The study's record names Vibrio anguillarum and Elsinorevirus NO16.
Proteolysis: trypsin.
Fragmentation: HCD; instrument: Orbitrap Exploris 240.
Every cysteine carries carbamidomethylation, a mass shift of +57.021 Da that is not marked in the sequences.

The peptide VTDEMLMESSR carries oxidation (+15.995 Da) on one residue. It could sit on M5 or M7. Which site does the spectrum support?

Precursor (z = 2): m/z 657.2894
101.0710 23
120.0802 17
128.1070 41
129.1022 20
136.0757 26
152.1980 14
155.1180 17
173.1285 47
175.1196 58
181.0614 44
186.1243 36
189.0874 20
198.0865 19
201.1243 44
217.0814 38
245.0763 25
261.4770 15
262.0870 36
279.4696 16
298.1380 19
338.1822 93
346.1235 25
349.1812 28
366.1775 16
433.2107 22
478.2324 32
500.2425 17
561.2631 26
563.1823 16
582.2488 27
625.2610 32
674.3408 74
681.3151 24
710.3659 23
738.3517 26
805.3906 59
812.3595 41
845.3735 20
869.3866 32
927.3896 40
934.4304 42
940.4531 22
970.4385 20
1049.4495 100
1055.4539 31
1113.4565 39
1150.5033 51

Looking at y5 at 625.2610 and y6 at 738.3517, the match is with M7, not with M5. It is on M7, making the peptide VTDEMLM(+15.99)ESSR.

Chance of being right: 0.99
What each peak is: 173.1285 a2, 175.1196 y1, 201.1243 b2, 298.1380 b3-H2O, 346.1235 internal TDE, 349.1812 y3, 478.2324 y4, 561.2631 y5-CH4SO, 625.2610 y5, 738.3517 y6, 805.3906 y7-CH4SO, 869.3866 y7, 934.4304 y8-CH4SO, 1113.4565 y9, 1150.5033 y10-CH4SO